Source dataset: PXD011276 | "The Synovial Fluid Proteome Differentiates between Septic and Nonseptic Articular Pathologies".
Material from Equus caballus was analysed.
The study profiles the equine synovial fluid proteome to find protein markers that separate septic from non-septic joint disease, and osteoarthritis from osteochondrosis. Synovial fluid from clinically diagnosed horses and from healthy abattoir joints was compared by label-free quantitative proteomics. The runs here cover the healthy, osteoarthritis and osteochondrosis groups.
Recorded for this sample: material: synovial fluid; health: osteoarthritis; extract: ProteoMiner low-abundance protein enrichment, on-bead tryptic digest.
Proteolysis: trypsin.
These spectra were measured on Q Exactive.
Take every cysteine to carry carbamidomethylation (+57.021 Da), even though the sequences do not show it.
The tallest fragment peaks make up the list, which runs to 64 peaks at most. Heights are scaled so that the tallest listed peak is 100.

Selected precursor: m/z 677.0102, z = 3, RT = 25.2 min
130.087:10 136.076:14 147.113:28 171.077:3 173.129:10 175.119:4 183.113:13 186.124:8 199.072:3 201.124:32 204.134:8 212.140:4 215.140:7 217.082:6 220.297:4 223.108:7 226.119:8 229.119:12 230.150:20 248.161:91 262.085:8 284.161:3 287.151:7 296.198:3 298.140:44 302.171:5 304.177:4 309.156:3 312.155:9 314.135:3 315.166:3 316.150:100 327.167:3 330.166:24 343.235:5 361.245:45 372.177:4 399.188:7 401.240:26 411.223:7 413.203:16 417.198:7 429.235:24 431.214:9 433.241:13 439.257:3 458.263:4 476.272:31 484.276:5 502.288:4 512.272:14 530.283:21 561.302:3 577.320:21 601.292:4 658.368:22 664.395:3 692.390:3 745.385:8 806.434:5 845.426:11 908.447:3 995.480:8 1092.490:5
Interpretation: FRKPYNVESYSPQTQGK
Estimated confidence: very likely
PTMs: none
Protein match: Complement component C8 beta chain (C8B, A0A3Q2LBD1)
Location: 210-226
Taxon: Equus caballus
Measured neutral mass: 2028.009 Da
Stretches of unproven order: F1-R2, K3-Y5, V7-E8, S11-P12, T14-Q15
Matched peaks:
y1-NH3 130.087
imm. Y 136.076
y1 147.113
y2-H2O 186.124
y2 204.134
b2-NH3 287.151
b2 304.177
y3-NH3 315.166
y4 433.241
y5 561.302
a5 664.395
b5 692.390
y7 745.385
b6 806.434
y8 908.447
y9 995.480